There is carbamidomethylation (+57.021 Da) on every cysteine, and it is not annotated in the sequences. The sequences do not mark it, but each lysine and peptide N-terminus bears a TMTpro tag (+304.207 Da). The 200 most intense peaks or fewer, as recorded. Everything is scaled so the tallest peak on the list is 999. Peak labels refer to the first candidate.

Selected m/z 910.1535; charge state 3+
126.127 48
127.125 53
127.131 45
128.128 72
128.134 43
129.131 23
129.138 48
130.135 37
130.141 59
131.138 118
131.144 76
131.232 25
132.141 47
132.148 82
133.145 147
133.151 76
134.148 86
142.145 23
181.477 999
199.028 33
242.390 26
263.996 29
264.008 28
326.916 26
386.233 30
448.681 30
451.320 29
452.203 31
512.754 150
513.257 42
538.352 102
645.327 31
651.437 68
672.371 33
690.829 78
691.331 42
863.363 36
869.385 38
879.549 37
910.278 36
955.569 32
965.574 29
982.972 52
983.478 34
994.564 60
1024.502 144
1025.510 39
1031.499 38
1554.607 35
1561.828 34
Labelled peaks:
  451.320 y1 +K
  538.352 y2 +S
  651.437 y3 +L
  879.549 y5 +DI
  1024.502 b6
  512.754 b6²⁺
  690.829 b9²⁺ +PVC
  982.972 b14²⁺
  126.127 tag reporter
  127.125 tag reporter
  127.131 tag reporter
  128.128 tag reporter
  128.134 tag reporter
  129.131 tag reporter
  129.138 tag reporter
  130.135 tag reporter
  130.141 tag reporter
  131.138 tag reporter
  131.144 tag reporter
  132.141 tag reporter
  132.148 tag reporter
  133.145 tag reporter
  133.151 tag reporter
  134.148 tag reporter
  513.257 b6²⁺+i
  691.331 b9²⁺+i
  983.478 b14²⁺+i
  1025.510 b6+i
Top hit: FGRDEDPVCLQLDDILSK
Conf.: fairly high
Lower-ranked matches: none found
Chemical formula: C107[13C]14H196N26[15N]4O38S; Precursor mass error: -0.4 ppm; Intensity explained: 53%; Bonds covered: 7 of 17; Observed mass: 2727.439 Da

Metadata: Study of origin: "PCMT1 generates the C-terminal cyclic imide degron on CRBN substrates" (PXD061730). The study covers Homo sapiens and Mus musculus. Conditions of this sample: run type: fraction series; material: hippocampus; tmt channels: wild type and Crbn knockout mice (4 each); fraction: 10. Digest: trypsin. Run on Orbitrap Eclipse, fragmented with HCD.